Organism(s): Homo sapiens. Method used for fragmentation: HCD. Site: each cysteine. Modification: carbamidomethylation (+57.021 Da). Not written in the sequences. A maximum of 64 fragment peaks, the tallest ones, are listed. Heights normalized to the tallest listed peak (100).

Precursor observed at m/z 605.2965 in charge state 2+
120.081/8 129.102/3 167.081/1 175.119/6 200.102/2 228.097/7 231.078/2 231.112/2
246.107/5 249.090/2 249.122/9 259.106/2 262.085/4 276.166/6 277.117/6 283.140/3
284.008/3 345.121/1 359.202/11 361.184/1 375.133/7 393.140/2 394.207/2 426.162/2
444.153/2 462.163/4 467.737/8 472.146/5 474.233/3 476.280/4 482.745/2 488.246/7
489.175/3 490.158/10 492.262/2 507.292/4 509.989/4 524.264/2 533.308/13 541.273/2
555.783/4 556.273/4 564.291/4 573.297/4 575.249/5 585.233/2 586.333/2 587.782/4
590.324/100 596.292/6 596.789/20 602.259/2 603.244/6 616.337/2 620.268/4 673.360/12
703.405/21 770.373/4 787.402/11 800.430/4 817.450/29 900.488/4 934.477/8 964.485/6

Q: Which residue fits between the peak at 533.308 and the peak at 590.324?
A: They sit 57.016 apart, and that matches glycine (G) (residue mass 57.021).

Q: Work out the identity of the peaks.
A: 175.119 y1, 276.166 y2, 476.280 y4, 533.308 y5, 590.324 y6, 703.405 y7, 817.450 y8, 964.485 y9, 482.745 y9(2+), 246.107 b3, 393.140 b4, 620.268 b6, 573.297 y6-NH3, 800.430 y8-NH3, 900.488 y9-CH4SO, 474.233 y9-NH3(2+), 524.264 y10-H2O(2+), 228.097 b3-H2O, 375.133 b4-H2O, 489.175 b5-H2O, 490.158 b5-NH3, 556.273 b6-CH4SO, 602.259 b6-H2O, 603.244 b6-NH3, 596.292 precursor-H2O(2+), 596.789 precursor-NH3(2+), 231.078 int. TM[+15.9949]-H2O, 249.090 int. TM[+15.9949], 262.085 int. M[+15.9949]N

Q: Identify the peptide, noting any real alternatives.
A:
1. SGTM[+15.9949]NLGGSLTR [99%]

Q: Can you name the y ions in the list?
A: y1, y2, y4, y5, y6, y7, y8 and y9.